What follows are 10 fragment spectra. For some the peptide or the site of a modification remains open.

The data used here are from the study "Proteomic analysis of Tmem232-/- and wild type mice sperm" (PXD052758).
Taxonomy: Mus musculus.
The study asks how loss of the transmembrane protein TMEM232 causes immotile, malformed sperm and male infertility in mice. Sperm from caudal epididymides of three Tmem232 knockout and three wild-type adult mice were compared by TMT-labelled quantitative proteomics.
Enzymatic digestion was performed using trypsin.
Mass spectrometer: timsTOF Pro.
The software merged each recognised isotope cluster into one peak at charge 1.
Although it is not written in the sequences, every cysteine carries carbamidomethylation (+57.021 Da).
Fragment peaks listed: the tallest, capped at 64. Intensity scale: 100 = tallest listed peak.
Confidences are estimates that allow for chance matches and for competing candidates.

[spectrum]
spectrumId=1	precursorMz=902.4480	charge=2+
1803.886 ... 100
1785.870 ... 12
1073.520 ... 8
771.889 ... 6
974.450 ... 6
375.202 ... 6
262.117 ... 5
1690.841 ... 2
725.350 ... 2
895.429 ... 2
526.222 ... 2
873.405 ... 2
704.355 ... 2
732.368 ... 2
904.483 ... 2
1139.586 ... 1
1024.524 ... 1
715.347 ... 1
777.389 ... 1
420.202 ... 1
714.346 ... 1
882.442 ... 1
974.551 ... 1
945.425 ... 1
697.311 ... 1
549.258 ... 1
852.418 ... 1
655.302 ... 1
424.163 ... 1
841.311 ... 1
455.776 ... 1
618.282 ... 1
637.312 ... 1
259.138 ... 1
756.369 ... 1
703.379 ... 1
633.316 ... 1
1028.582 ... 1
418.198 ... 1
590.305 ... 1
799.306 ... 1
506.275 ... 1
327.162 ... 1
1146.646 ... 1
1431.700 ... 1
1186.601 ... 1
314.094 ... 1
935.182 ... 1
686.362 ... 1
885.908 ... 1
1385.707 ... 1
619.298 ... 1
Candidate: no reliable match

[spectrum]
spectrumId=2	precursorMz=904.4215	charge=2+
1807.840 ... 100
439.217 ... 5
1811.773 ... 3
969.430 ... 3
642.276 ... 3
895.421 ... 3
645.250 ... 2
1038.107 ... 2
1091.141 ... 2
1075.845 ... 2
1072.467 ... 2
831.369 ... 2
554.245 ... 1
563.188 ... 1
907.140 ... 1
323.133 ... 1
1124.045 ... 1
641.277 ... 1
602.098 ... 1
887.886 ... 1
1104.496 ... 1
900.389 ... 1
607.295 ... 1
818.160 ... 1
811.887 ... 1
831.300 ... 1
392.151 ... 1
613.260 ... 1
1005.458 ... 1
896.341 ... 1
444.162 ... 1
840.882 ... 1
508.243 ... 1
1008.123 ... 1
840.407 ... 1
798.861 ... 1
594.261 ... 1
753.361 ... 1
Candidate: TQDQRPQDVVSN(deam)YEK (prob. 80%)
Annotation: y3 = 439.217, y4 = 554.245, y5 = 641.277, b14++ = 831.369, p-H2O++ = 895.421, b8 = 969.430, p = 1807.840

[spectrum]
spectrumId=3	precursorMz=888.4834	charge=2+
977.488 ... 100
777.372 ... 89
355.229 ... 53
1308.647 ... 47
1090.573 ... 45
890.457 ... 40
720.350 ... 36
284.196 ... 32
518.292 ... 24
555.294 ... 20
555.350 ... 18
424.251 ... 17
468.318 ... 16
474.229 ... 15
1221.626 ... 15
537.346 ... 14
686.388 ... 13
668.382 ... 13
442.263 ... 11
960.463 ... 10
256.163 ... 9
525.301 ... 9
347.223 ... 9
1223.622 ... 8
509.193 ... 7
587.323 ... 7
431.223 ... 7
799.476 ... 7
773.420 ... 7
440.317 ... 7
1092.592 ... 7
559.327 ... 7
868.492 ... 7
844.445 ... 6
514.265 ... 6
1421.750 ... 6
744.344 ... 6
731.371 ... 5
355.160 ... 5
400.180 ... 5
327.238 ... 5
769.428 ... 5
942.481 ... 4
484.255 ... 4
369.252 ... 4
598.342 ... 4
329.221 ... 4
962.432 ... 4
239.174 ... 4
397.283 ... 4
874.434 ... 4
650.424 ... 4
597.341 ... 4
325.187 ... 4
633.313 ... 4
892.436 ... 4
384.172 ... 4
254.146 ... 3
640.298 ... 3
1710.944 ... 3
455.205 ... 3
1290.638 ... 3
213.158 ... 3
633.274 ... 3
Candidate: VIAAISMLSLGSN(deam)GNLSK (prob. 98%)
PTMs: deamidation on N13
Matched intensity: 71%
Bond coverage: 13 of 17
Annotation: b2 = 213.158, IAA internal = 256.163, b3 = 284.196, a4 = 327.238, y3-H2O = 329.221, y3 = 347.223, b4 = 355.229, N(deam)GNL internal = 400.180, b5 = 468.318, y5 = 518.292, b6 = 555.350, y6 = 633.313, b7-H2O = 668.382, b7 = 686.388, y7 = 720.350, y8 = 777.372, b8 = 799.476, b9-H2O = 868.492, y9 = 890.457, y10-NH3 = 960.463, y10 = 977.488, y11 = 1090.573, y12 = 1221.626, y13-H2O = 1290.638, y13 = 1308.647

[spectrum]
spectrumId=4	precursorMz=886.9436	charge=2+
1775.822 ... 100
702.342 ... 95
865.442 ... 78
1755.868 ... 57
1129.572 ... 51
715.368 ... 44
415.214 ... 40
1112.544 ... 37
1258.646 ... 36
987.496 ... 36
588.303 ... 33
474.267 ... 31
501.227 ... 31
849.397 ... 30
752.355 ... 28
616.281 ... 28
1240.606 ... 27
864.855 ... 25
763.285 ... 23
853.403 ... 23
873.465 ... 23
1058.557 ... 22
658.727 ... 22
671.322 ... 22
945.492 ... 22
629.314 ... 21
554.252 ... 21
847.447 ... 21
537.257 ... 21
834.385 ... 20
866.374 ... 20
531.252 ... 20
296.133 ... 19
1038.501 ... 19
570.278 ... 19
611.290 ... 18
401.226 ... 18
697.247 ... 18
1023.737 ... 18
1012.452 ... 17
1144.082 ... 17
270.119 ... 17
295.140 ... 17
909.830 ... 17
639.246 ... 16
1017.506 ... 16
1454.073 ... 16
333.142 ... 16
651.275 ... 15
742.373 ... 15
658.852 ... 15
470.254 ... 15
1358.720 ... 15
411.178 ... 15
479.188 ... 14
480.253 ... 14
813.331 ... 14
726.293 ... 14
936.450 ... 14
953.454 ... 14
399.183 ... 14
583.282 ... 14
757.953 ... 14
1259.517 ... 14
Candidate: VSDLTQAANK(carb)NNDALR (prob. 90%)
PTMs: carbamylation on K10
Matched intensity: 28%
Bond coverage: 9 of 15
Annotation: b4 = 415.214, y4 = 474.267, y5 = 588.303, y11++ = 629.314, y12-NH3++ = 671.322, y6 = 702.342, b7 = 715.368, y7 = 873.465, y8 = 987.496, y10-NH3 = 1112.544, y10 = 1129.572, y11-NH3 = 1240.606

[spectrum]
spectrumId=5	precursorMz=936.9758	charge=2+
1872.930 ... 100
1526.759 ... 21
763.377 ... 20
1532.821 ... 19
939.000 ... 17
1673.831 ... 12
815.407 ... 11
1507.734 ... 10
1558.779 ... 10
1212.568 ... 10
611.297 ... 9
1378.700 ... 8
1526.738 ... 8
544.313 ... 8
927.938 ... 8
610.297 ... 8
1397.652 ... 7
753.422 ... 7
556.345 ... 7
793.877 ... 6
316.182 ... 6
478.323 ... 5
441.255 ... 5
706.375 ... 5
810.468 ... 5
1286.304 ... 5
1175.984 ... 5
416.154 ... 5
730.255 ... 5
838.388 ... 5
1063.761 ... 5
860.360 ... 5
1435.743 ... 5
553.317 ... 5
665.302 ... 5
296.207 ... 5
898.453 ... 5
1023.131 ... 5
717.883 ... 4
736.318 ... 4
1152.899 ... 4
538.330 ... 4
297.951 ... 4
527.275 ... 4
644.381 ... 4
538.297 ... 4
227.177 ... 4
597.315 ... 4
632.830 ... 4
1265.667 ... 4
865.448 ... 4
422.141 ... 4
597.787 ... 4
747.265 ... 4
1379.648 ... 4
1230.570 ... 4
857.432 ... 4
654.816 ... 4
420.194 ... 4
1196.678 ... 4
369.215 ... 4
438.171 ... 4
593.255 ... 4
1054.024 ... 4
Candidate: SLFPVVLEQLDDYNAK with a sodium ion in place of a proton (+21.982 Da) (unlocalised) (prob. 35%)
Annotation: b5 = 544.313, y5-NH3 = 593.255, y13++ = 763.377, y7 = 838.388, y10-H2O = 1212.568, y10 = 1230.570, b12 = 1378.700, y13-H2O = 1507.734, p = 1872.930

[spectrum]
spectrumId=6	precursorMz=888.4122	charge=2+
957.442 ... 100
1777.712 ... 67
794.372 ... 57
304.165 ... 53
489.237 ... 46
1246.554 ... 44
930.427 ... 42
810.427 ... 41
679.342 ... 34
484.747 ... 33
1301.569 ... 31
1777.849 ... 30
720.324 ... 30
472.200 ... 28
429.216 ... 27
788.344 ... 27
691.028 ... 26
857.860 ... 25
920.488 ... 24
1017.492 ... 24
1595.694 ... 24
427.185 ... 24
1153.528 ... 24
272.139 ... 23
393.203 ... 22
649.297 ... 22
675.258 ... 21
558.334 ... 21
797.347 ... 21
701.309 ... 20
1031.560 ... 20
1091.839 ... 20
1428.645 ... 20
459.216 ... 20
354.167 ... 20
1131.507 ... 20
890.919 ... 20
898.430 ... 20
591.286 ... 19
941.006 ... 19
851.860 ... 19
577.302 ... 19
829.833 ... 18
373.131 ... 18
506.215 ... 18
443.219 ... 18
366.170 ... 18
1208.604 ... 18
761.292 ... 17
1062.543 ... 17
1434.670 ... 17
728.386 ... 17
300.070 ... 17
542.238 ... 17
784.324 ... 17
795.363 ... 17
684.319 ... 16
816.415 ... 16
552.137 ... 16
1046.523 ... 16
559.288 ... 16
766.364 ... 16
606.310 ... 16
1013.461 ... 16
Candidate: TFVQEN(deam)VYDEFVER (prob. 45%); alternatively TFVQ(deam)ENVYDEFVER (prob. 30%)
Same sequence; the site is what is uncertain.
Annotation (top candidate): y2 = 304.165, y5 = 679.342, b6 = 720.324, y6 = 794.372, y7 = 957.442, y9-H2O = 1153.528, y11 = 1428.645

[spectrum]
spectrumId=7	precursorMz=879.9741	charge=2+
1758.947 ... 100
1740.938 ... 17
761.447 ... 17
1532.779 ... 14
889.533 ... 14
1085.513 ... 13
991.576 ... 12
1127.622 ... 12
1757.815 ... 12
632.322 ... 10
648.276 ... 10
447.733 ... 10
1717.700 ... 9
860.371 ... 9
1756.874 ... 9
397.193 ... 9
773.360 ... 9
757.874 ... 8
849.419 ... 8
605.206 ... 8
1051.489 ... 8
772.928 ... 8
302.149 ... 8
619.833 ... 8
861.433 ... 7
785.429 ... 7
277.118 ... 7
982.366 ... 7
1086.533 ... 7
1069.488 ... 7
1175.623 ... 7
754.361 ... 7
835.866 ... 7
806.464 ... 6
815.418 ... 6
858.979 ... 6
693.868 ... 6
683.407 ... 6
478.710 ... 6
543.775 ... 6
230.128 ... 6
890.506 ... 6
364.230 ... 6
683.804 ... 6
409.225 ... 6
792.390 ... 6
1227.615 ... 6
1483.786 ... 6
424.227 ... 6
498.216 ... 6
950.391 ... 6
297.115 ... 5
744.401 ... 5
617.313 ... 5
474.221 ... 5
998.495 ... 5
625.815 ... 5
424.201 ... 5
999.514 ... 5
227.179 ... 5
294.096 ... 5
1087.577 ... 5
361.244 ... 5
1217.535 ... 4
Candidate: IIFEEHTQSPIFLGK (prob. 30%)
Annotation: b2 = 227.179, y11-H2O++ = 619.833, b5 = 632.322, y13-H2O++ = 757.874, y7 = 761.447, b8 = 998.495, b9 = 1085.513, y10 = 1127.622, y13 = 1532.779, p = 1758.947

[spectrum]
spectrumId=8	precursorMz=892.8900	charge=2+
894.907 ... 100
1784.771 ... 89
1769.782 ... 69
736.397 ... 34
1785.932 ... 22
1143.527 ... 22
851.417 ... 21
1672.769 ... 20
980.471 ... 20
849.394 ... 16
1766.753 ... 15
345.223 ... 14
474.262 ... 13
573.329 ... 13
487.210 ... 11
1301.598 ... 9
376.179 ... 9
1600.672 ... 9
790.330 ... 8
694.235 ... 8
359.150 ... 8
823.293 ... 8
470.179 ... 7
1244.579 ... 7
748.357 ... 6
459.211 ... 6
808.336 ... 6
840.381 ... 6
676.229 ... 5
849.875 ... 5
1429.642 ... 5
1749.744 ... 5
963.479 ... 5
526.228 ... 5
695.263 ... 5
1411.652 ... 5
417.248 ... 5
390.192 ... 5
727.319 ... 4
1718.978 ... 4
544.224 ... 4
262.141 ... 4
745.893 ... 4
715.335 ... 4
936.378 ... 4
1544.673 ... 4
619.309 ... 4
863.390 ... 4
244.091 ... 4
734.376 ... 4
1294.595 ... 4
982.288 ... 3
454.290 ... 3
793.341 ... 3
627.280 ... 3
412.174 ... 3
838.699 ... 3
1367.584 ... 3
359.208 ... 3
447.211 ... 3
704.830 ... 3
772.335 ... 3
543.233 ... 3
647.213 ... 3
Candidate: SPFSCDELTESDNKR (prob. 85%)
PTMs: only the fixed ones
Matched intensity: 21%
Bond coverage: 6 of 14
Peptide ends: one end was not made by the enzyme
Annotation: y5 = 619.309, b6-H2O = 676.229, y12++ = 727.319, y6 = 748.357, b7 = 823.293, y14-H2O++ = 840.381, y7 = 849.394, b8 = 936.378, y13 = 1600.672, p = 1784.771

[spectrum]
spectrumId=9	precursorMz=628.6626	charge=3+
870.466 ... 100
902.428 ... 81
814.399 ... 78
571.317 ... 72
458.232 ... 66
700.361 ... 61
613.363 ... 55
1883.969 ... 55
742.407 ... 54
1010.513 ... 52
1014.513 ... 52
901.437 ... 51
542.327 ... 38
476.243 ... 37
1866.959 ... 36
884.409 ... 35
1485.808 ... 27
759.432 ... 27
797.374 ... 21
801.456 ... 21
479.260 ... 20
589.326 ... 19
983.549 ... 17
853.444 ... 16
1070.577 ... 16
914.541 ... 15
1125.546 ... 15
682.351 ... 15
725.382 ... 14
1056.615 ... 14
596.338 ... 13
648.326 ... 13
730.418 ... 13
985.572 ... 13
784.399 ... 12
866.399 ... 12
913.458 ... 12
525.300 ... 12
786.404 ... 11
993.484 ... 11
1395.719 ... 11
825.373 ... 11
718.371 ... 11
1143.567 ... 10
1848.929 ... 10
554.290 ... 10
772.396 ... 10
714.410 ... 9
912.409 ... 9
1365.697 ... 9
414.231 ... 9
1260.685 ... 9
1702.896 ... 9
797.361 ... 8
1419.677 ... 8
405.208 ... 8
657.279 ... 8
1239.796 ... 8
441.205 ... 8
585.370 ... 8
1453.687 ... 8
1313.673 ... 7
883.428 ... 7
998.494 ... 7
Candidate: KATLQAEQLSNE(-h2o)LATER (prob. 60%); alternatively KATLQAEQLSNELAT(-h2o)ER (prob. 15%); alternatively KATLQAEQLSNELATE(-h2o)R (prob. 10%)
Same sequence; the site is what is uncertain.
Annotation (top candidate): y3 = 405.208, ATLQ internal = 414.231, y4-H2O = 458.232, y4 = 476.243, b5-NH3 = 525.300, b5 = 542.327, y5-H2O = 571.317, a6 = 585.370, y5 = 589.326, b6-NH3 = 596.338, b6 = 613.363, b12++ = 648.326, y6-H2O = 682.351, y6 = 700.361, a7 = 714.410, b7-NH3 = 725.382, b7 = 742.407, y7-NH3 = 797.374, y7 = 814.399, b8-NH3 = 853.444, b8 = 870.466, y8-H2O = 883.428, y8-NH3 = 884.409, y8 = 901.437, b9 = 983.549, y9 = 1014.513, b10 = 1070.577, y10-NH3 = 1125.546, y13-NH3 = 1453.687, p = 1883.969

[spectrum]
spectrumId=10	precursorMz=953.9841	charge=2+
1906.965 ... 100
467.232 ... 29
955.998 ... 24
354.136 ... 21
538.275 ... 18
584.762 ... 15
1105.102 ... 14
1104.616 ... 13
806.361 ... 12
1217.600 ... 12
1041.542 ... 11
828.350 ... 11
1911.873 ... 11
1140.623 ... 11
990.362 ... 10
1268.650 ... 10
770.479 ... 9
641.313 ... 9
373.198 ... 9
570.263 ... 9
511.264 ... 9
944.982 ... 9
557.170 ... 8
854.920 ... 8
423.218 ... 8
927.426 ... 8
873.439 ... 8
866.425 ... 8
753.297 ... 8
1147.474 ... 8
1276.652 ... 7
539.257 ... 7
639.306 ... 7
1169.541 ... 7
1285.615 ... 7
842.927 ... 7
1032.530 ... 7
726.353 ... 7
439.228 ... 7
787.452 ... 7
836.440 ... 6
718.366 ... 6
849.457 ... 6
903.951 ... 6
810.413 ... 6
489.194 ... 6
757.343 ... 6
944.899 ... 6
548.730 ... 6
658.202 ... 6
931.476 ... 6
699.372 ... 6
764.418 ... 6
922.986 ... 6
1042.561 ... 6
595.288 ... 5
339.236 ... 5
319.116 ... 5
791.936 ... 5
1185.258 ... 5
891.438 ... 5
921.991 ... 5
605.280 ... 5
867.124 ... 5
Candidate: SHEIATNLGDFAISLYR (prob. 35%)
Annotation: b3 = 354.136, a4 = 439.228, b4 = 467.232, b11-NH3++ = 584.762, b6 = 639.306, b8 = 866.425, p-H2O++ = 944.982, y9 = 1041.542, y11 = 1268.650